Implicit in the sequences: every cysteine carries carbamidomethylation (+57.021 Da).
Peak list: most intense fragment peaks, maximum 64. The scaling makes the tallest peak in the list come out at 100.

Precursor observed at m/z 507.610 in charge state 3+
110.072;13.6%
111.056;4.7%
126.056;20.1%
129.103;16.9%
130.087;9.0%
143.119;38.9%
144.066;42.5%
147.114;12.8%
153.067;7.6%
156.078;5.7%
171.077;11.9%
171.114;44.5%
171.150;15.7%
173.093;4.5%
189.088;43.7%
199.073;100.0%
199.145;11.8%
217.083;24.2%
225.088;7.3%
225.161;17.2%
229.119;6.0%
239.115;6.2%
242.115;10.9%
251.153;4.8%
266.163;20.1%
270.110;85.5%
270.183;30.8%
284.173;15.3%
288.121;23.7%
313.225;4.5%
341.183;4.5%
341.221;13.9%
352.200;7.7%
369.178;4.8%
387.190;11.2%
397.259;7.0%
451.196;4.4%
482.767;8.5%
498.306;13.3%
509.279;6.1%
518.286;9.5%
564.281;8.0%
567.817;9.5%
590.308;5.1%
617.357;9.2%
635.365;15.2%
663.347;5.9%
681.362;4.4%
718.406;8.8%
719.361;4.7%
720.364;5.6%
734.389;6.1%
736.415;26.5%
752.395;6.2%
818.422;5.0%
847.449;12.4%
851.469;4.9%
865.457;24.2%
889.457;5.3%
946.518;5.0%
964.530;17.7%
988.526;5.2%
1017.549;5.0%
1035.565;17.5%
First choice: N[+0.9840]TAVVAVETHTIHK (firm, 99%)
PTMs: deamidation on N1
Molecular formula: C66H109N19O22
Calculated mass: 1519.7995 Da
Matched intensity: 79%
Cleavages seen: 12 of 13
Protein: Glucocorticoid modulatory element-binding protein 1 (GMEB1, Q9Y692)
Precursor neutral mass: 1519.808 Da
Fragment assignments: {"110.072": "imm(H)", "129.103": "y1-H2O", "130.087": "y1-NH3", "143.119": "int. AV-CO", "147.114": "y1", "171.114": "int. AV", "171.150": "int. VV-CO", "173.093": "int. TA", "189.088": "a2", "199.073": "b2-H2O", "199.145": "int. VV", "217.083": "b2", "229.119": "int. VE", "239.115": "int. TH", "251.153": "int. IH", "266.163": "y2-H2O", "270.110": "b3-H2O", "270.183": "int. AVV", "284.173": "y2", "288.121": "b3", "341.221": "int. AVVA", "352.200": "int. HTI", "369.178": "b4-H2O", "387.190": "b4", "397.259": "y3", "482.767": "y8 2+", "498.306": "y4", "509.279": "y9-H2O 2+", "518.286": "y9 2+", "567.817": "y10 2+", "617.357": "y11 2+", "635.365": "y5", "718.406": "y6-H2O", "736.415": "y6", "847.449": "y7-H2O", "865.457": "y7", "946.518": "y8-H2O", "964.530": "y8", "1017.549": "y9-H2O", "1035.565": "y9"}

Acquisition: Source organism: Homo sapiens. Method used for fragmentation: HCD.